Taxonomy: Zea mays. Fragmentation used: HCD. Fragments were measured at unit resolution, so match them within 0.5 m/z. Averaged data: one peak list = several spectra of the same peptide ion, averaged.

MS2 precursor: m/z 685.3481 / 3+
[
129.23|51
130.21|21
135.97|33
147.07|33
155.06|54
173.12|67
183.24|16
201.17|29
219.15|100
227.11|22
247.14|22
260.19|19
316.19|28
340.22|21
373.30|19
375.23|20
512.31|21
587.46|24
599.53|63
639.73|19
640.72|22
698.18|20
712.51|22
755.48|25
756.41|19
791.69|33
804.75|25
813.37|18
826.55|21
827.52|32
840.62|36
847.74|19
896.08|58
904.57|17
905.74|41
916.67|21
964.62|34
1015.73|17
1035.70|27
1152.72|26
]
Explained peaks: 147.07: y1, 260.19: y2, 373.30: y3, 599.53: y5, 712.51: y6, 827.52: y7, 964.62: y8, 1035.70: y9, 640.72: y11²⁺, 698.18: y12²⁺, 755.48: y13²⁺, 840.62: y15²⁺, 904.57: y16²⁺, 247.14: b2, 375.23: b3, 129.23: y1-H2O, 219.15: a2
Best candidate: M(ox)VQAVDDMLAHDIPELLK
Reliability: very high
Modifications: oxidation on M1
Residues whose order the peaks leave open: M1-V2, A4-V5, M8-L9, P14-E15